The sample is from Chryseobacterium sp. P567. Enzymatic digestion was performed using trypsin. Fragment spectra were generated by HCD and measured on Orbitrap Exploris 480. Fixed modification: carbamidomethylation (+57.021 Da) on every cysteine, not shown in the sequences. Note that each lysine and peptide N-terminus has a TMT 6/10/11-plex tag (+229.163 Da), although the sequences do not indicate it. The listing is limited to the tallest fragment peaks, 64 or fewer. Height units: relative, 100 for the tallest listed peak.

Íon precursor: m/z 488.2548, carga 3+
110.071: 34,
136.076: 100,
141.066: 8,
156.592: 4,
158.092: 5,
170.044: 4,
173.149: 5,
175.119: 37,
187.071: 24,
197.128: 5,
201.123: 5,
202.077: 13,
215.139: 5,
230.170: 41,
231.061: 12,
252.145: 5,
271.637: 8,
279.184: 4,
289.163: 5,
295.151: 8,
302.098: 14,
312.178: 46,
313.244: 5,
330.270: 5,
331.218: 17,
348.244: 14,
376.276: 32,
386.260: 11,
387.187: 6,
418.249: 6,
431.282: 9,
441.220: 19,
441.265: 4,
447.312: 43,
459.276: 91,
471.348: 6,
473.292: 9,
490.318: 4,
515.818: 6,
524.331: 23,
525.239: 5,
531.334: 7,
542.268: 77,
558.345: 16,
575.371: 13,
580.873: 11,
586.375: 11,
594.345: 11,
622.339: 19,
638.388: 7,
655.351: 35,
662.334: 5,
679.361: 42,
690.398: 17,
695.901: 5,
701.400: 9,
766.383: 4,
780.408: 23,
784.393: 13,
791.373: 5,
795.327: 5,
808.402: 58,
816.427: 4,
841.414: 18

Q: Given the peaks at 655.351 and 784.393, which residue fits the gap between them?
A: They sit 129.042 apart, and that matches glutamate (E) (residue mass 129.043).

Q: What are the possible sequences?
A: TQYGEITEHR
ID confidence: 99%
Next best: -

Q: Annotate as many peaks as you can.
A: Imm-Y at 136.076, b2 at 459.276, y4 at 542.268, b5 at 808.402, y2 at 312.178, b4 at 679.361, tag ion at 230.170, y1 at 175.119, y5 at 655.351, Imm-H at 110.071, int(GE) at 187.071, a5 at 780.408, b3 at 622.339, y3 at 441.220, y7 at 841.414, b1 at 331.218, y6 at 784.393, a3 at 594.345, a2 at 431.282, y2-NH3 at 295.151, y4^2+ at 271.637, y1-NH3 at 158.092, y4-NH3 at 525.239, int(IT-H2O) at 197.128, int(IT) at 215.139, b4-NH3 at 662.334, b5-NH3 at 791.373, b2-H2O at 441.265, y2^2+ at 156.592, y6-H2O at 766.383

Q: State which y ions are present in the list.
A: y1, y2, y3, y4, y5, y6 and y7.